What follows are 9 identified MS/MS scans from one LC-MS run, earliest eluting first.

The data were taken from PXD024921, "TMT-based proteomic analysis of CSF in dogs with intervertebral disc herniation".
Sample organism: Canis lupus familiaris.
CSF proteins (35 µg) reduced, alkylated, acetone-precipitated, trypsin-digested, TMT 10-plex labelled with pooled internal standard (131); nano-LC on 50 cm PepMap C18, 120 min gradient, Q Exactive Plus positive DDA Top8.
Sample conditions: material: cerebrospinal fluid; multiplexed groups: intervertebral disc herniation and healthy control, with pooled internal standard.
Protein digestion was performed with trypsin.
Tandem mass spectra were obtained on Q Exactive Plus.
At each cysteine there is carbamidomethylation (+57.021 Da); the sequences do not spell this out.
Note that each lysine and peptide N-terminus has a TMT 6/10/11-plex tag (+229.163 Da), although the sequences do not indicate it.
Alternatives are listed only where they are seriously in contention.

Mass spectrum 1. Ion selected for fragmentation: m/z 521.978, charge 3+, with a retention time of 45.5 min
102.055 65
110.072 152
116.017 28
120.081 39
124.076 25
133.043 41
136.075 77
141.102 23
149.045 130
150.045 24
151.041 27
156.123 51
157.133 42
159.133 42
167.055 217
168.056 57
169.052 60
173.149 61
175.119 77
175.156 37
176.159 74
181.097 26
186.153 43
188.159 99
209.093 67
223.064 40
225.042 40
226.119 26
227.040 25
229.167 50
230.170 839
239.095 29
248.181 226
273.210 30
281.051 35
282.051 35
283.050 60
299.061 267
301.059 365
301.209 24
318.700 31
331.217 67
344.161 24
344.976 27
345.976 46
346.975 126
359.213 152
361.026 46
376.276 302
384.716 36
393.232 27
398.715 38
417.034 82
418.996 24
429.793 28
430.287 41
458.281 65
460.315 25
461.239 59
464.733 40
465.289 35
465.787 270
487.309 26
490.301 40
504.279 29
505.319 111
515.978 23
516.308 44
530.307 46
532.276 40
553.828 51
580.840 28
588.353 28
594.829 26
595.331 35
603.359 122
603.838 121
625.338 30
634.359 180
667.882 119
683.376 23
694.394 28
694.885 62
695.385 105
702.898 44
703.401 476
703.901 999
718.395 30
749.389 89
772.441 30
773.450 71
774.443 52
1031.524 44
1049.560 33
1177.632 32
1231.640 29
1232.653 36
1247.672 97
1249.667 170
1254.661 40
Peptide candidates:
1. EVKDEEK [firm, 99%]
Mods: only the fixed ones
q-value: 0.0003
Peak assignments:
whole tag: 230.170
y1: 376.276
b4++: 465.787
y3: 634.359
b1: 359.213
y6++: 603.359
y2: 505.319
y4: 749.389
a1: 331.217
imm. E: 102.055
b2: 458.281
y5++: 553.828
b5++: 530.307
parent-NH3+++: 516.308
a2: 430.287
b6++ M+1: 595.331
y2-H2O: 487.309
b6++: 594.829
parent-H2O+++: 515.978

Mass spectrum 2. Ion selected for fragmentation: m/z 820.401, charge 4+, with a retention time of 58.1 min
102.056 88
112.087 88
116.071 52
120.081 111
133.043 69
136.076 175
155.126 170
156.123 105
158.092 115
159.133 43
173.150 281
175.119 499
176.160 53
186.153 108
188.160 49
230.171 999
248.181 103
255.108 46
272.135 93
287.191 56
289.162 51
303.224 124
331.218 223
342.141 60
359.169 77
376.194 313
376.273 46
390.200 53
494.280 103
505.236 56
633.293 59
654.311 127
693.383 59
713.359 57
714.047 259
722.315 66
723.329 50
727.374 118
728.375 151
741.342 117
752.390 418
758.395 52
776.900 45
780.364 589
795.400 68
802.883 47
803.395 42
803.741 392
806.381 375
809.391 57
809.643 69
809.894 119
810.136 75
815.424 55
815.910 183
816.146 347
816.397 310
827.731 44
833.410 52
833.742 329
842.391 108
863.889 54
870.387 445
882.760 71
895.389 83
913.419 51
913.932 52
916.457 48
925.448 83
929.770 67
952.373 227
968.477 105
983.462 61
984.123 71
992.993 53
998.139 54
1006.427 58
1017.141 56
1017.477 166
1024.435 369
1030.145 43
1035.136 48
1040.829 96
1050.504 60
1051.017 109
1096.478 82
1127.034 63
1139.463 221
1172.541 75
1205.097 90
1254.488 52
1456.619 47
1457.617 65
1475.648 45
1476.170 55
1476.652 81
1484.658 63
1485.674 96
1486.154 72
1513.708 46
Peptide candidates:
1. TYCSEPEKVDKDDEDFQESNR [firm, 99%]
Mods: only the fixed ones
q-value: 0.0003
Peak assignments:
whole tag: 230.171
y6: 780.364
y1: 175.119
b5: 870.387
b13+++: 752.390
y16+++: 803.741
y11++: 806.381
y8: 1024.435
parent-NH3++++: 816.146
b15+++: 833.742
y3: 376.194
parent-NH3++++ M+1: 816.397
b12+++: 714.047
b1: 331.218
y9: 1139.463
imm. Y: 136.076
y14+++: 728.375
b3: 654.311
a1: 303.224
b8++: 727.374
b4: 741.342
y1-NH3: 158.092
imm. F: 120.081
a5: 842.391
b18+++: 968.477
b2: 494.280
y2-NH3: 272.135
y16++: 1205.097
imm. E: 102.056
imm. R-NH3: 112.087
b17+++: 925.448
y7: 895.389
b7: 1096.478
y3-NH3: 359.169
b16+++: 882.760
imm. C(cam): 133.043
b14+++: 795.400
y20+++: 983.462
y5: 633.293
y8-H2O: 1006.427
y4: 505.236
y12++: 863.889
y10: 1254.488
y2: 289.162
y13++: 913.419
b4-H2O: 723.329
b9++: 776.900

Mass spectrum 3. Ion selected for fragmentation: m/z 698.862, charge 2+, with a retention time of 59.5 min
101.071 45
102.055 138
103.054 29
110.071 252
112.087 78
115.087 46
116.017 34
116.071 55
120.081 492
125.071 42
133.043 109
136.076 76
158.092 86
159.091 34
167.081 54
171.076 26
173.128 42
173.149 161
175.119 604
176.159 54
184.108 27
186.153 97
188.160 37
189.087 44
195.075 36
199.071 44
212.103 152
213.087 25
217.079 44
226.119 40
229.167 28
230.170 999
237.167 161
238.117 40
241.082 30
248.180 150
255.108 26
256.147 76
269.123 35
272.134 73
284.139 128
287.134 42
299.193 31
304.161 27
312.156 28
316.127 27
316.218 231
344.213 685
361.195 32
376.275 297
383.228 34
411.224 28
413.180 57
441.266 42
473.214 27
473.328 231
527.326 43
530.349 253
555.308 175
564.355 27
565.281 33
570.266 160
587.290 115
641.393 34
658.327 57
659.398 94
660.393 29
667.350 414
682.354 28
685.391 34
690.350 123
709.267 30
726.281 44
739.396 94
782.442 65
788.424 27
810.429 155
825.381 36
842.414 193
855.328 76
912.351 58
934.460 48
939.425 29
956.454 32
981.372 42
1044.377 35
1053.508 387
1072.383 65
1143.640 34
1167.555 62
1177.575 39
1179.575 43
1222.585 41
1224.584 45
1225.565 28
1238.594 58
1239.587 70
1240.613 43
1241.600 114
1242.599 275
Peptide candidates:
1. NPNPSAPWER [firm, 99%]
Mods: only the fixed ones
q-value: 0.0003
Peak assignments:
whole tag: 230.170
b1: 344.213
y1: 175.119
y9: 1053.508
a1: 316.218
y7: 842.414
b3: 555.308
y4-NH3: 570.266
b6: 810.429
imm. E: 102.055
parent-NH3++: 690.350
y4: 587.290
b5: 739.396
y1-NH3: 158.092
imm. R-NH3: 112.087
y5: 658.327
internal PWE: 413.180
b2: 441.266
y2-NH3: 287.134
y7-NH3: 825.381
imm. W: 159.091
y8: 956.454
y8-NH3: 939.425
y3-NH3: 473.214
y2: 304.161

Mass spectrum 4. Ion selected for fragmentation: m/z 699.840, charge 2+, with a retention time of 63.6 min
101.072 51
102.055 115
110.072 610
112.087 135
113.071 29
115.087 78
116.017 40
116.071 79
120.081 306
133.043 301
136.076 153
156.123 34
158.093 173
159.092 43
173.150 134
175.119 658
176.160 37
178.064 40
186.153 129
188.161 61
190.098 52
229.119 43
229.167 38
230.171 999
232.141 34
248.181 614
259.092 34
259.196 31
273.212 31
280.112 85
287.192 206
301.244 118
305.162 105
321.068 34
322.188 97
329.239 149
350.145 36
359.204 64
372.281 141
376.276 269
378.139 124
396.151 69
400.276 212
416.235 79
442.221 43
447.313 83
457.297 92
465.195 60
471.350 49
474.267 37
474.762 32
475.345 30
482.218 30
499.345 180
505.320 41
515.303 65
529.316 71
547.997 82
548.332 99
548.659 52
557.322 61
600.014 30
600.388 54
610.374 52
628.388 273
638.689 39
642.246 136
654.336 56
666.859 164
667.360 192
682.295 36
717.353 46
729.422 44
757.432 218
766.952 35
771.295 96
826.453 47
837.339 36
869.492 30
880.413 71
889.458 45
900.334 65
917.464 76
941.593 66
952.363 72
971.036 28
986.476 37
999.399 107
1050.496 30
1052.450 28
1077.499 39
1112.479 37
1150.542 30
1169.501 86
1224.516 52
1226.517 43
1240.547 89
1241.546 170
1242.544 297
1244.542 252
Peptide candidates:
1. GIVEECCFR [firm, 99%]
Mods: only the fixed ones
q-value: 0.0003
Peak assignments:
whole tag: 230.171
y1: 175.119
imm. F: 120.081
imm. C(cam): 133.043
b4: 628.388
b5: 757.432
b2: 400.276
b1: 287.192
b3: 499.345
y1-NH3: 158.093
a2: 372.281
y4: 642.246
imm. R-NH3: 112.087
imm. E: 102.055
y7: 999.399
y2-NH3: 305.162
y2: 322.188
y5: 771.295
b6: 917.464
y6: 900.334
y3-NH3: 465.195
b4-H2O: 610.374
a3: 471.350
b7: 1077.499
y8: 1112.479
a1: 259.196
y3: 482.218

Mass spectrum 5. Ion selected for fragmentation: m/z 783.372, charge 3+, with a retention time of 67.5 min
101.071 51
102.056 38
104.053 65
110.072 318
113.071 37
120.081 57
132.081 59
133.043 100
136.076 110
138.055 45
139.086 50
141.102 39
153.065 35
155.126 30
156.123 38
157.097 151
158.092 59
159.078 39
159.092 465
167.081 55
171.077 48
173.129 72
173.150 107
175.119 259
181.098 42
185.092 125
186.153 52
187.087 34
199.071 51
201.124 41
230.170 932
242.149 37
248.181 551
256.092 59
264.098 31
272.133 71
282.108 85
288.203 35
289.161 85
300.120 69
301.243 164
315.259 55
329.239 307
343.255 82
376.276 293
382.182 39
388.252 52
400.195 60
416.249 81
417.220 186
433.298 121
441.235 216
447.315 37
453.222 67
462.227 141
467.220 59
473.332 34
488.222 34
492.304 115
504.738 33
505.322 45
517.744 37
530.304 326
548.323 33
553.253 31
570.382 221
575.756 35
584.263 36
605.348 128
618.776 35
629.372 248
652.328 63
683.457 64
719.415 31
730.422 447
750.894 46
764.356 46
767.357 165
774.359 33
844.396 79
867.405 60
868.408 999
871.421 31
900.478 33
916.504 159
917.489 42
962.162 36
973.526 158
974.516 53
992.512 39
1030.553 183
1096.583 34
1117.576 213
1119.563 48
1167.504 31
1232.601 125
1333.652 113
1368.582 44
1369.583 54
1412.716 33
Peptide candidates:
1. VYCDM[Oxidation]TTDSGGWTVIQNR [good, 90%]
Mods: oxidation on M5
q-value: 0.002
Peak assignments:
whole tag: 230.170
imm. W: 159.092
y6: 730.422
y4: 530.304
b1: 329.239
y1: 175.119
y5: 629.372
y10: 1117.576
y3: 417.220
y9: 1030.553
b4: 767.357
a1: 301.243
y7: 916.504
y8: 973.526
y11: 1232.601
b2: 492.304
y12: 1333.652
imm. Y: 136.076
imm. C(cam): 133.043
y2: 289.161
y2-NH3: 272.133
imm. M: 104.053
b3: 652.328
y3-NH3: 400.195
y1-NH3: 158.092
imm. Q: 101.071

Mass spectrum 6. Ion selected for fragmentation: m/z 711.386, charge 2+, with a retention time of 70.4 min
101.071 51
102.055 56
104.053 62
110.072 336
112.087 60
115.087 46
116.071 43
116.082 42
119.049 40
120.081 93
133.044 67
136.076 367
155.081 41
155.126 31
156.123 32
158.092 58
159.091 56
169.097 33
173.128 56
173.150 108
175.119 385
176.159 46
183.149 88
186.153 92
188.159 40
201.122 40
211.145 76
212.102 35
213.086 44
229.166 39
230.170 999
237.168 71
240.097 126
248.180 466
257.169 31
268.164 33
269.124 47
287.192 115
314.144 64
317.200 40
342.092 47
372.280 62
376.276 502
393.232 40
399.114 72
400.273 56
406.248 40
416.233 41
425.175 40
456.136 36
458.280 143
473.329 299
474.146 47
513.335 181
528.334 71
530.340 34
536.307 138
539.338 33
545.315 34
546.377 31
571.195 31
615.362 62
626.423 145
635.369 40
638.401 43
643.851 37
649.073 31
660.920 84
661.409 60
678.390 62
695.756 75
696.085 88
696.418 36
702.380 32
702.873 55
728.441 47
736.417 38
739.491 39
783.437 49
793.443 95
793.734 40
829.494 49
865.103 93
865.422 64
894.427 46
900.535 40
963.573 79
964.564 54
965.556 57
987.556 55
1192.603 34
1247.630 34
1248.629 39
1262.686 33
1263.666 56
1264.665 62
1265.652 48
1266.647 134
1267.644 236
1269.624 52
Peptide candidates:
1. GIQSLTASMER [good, 90%]
Mods: only the fixed ones
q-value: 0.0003
Peak assignments:
whole tag: 230.170
y1: 175.119
b1: 287.192
b3: 528.334
b4: 615.362
a2: 372.280
imm. M: 104.053
imm. R-NH3: 112.087
y1-NH3: 158.092
b2: 400.273
imm. E: 102.055
parent-NH3++: 702.873
b8: 987.556
imm. Q: 101.071
b6: 829.494
b5: 728.441
y8: 894.427
b7: 900.535
b10 M+1: 1248.629
b10: 1247.630
parent-H2O++: 702.380

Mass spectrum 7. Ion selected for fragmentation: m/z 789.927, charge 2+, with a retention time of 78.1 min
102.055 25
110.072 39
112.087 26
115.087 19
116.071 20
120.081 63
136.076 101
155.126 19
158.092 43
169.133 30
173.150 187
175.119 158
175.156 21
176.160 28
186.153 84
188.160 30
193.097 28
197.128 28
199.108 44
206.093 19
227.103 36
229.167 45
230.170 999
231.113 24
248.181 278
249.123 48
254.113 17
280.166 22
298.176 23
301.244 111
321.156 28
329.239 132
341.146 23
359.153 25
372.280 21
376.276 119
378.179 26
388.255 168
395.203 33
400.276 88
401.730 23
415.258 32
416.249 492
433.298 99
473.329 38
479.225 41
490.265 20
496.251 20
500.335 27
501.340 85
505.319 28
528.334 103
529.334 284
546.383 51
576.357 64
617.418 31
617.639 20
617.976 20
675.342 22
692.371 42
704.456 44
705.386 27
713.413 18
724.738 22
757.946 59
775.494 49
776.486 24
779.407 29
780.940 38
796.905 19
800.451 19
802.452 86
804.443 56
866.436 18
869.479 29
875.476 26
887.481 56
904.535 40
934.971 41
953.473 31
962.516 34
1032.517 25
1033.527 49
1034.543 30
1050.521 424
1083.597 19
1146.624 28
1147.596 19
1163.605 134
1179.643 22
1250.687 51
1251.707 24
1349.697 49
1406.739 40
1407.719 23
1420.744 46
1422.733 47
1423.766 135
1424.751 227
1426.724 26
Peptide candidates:
1. WLPSSSPVTGYR [firm, 99%]
Mods: only the fixed ones
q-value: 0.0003
Peak assignments:
whole tag: 230.170
b1: 416.249
y10: 1050.521
b2: 529.334
a1: 388.255
y1: 175.119
y11: 1163.605
imm. Y: 136.076
a2: 501.340
b6: 887.481
y1-NH3: 158.092
y6: 692.371
y4-NH3: 479.225
y3: 395.203
y9: 953.473
y7: 779.407
b6-H2O: 869.479
y2-NH3: 321.156
imm. R-NH3: 112.087
y3-NH3: 378.179
y10-H2O: 1032.517
internal PSSS: 359.153
internal LPS: 298.176
y6-NH3: 675.342
internal LPS-H2O: 280.166
y4: 496.251
b5: 800.451
b8: 1083.597
y8: 866.436
b4: 713.413

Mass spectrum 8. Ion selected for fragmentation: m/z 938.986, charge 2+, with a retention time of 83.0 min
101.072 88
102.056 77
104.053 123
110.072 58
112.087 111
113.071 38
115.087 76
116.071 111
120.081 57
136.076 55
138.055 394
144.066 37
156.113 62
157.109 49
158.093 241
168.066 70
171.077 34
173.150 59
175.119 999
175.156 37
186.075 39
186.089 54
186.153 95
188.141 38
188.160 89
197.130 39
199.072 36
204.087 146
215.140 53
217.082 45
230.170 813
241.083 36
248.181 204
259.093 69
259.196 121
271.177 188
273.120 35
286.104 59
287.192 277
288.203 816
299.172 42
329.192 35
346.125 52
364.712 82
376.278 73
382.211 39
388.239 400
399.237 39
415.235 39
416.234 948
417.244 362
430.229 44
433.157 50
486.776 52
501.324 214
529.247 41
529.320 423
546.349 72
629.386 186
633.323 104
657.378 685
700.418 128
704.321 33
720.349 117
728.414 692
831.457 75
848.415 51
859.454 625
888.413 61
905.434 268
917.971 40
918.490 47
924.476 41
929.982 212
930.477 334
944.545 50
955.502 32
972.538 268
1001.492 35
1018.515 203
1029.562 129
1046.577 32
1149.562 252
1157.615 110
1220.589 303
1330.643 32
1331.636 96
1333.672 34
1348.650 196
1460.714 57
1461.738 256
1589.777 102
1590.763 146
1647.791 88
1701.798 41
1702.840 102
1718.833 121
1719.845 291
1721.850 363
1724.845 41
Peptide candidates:
1. GELQAMLGQSSEELR [firm, 99%]
Mods: only the fixed ones
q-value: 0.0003
Peak assignments:
y1: 175.119
b2: 416.234
y2: 288.203
whole tag: 230.170
b5: 728.414
b4: 657.378
b6: 859.454
b3: 529.320
a2: 388.239
y3: 417.244
parent-NH3++: 930.477
y11: 1220.589
b1: 287.192
b7: 972.538
y8: 905.434
y13: 1461.738
y10: 1149.562
y1-NH3: 158.093
a3: 501.324
parent-H2O++: 929.982
y9: 1018.515
y12: 1348.650
y2-NH3: 271.177
a4: 629.386
y14: 1590.763
b8: 1029.562
a5: 700.418
imm. M: 104.053
a1: 259.196
y6: 720.349
imm. R-NH3: 112.087
b9: 1157.615
y5: 633.323
b13: 1589.777
b14: 1702.840
y12-NH3: 1331.636
imm. Q: 101.072
imm. E: 102.056
a6: 831.457
internal EE: 259.093
y8-NH3: 888.413
b12: 1460.714
internal GQ: 186.089
internal SEE: 346.125
y7: 848.415
a7: 944.545
internal SSEE: 433.157
y1-H2O: 157.109
internal SE: 217.082
internal LGQ: 299.172
y3-H2O: 399.237
internal EE-H2O: 241.083
internal SE-H2O: 199.072
y9-NH3: 1001.492
internal GQS: 273.120
y12-H2O: 1330.643
b7-NH3: 955.502

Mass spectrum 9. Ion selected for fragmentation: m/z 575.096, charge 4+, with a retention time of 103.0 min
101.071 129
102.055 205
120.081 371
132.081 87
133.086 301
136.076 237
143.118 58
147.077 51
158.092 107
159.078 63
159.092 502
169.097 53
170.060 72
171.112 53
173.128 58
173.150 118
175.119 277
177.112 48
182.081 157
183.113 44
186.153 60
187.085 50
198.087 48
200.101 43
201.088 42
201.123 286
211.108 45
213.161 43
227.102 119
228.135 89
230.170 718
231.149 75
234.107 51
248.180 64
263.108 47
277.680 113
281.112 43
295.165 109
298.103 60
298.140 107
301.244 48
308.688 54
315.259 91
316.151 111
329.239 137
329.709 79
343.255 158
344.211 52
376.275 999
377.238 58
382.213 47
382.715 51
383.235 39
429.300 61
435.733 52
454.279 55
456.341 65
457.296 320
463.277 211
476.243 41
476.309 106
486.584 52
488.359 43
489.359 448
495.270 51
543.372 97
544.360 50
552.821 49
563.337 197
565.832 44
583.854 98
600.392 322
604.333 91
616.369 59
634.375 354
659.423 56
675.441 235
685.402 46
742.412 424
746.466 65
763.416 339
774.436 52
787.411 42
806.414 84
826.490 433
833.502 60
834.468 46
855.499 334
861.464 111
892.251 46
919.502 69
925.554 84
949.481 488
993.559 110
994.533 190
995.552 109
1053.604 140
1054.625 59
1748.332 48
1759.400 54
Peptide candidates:
1. LLSGPEVQLVAQSAWLK [firm, 99%]
Mods: only the fixed ones
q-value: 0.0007
Peak assignments:
y1: 376.275
whole tag: 230.170
imm. W: 159.092
y2: 489.359
b6: 826.490
b4: 600.392
y3: 675.441
imm. E: 102.055
b1: 343.255
b8: 1053.604
imm. Q: 101.071
b3: 543.372
a1: 315.259
b7: 925.554
y3-NH3++: 329.709
y4: 746.466
b2: 456.341
y5: 833.502